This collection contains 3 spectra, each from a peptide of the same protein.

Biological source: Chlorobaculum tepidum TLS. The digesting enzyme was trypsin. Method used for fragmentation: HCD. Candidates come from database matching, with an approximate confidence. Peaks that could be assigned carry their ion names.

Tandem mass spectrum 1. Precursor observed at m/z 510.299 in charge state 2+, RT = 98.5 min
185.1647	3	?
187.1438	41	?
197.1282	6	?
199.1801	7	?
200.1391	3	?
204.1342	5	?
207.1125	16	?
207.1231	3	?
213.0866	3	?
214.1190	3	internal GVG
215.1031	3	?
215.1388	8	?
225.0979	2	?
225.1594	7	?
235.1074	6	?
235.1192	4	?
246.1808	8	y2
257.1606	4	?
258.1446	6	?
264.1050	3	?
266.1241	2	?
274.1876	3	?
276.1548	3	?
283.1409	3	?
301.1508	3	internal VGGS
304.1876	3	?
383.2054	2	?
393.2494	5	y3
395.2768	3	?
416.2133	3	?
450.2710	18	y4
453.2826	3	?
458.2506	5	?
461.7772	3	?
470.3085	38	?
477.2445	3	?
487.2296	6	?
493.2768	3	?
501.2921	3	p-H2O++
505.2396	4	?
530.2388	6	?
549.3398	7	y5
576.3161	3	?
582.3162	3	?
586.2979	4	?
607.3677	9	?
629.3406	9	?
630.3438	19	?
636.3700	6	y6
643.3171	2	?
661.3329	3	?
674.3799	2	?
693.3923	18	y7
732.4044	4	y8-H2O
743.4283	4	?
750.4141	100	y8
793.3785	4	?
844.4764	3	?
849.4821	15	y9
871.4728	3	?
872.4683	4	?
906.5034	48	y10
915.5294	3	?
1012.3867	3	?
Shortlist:
#1 LGVGGSVGFVK (prob. 0.99)

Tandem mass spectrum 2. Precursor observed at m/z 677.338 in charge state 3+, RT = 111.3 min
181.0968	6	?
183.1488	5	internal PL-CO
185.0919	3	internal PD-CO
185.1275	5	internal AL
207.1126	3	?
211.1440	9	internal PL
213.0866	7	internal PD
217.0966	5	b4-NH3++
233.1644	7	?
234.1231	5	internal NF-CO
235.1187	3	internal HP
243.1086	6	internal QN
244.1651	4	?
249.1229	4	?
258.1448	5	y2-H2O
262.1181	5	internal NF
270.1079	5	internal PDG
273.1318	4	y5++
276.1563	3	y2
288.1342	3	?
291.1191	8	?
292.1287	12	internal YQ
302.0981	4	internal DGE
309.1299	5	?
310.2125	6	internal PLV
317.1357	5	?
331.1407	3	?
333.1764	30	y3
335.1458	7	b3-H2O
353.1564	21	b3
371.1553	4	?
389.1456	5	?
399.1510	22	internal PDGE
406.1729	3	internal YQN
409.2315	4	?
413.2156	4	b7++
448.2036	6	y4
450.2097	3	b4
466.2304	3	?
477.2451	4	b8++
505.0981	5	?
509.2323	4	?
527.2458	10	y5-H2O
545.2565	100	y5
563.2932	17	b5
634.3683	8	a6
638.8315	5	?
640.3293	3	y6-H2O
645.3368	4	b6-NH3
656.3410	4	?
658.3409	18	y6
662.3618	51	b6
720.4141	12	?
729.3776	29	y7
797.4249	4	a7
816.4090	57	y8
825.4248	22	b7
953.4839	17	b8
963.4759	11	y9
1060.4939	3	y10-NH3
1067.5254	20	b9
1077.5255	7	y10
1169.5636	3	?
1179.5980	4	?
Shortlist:
#1 NTHPLVYQNFSALPDGEK (prob. 0.99)

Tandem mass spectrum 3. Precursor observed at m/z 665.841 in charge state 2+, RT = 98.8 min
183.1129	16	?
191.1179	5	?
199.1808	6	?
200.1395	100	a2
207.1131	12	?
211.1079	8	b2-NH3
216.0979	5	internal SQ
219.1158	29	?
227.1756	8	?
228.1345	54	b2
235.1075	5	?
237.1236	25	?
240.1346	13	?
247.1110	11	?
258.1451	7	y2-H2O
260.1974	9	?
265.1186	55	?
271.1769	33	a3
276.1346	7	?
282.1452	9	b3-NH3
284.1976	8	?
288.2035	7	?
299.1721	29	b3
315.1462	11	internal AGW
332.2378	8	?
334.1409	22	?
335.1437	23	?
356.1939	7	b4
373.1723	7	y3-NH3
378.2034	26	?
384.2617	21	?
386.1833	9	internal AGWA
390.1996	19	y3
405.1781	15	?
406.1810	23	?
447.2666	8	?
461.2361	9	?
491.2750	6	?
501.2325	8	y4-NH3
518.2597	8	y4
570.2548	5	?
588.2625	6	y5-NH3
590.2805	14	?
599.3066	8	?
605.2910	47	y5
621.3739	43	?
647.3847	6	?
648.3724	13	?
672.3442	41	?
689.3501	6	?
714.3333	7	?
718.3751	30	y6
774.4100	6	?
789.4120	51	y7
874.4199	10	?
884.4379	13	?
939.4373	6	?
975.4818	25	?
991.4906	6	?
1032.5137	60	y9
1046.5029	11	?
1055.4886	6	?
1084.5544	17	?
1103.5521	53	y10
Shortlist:
#1 NLAGWAISQNEK (prob. 0.99)

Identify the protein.
Lycopene cyclase (CT0456, Q8KF75).

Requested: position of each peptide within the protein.
NTHPLVYQNFSALPDGEK (7-24), LGVGGSVGFVK (488-498), NLAGWAISQNEK (499-510).

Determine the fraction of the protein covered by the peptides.
41 of 512 residues; coverage 8%.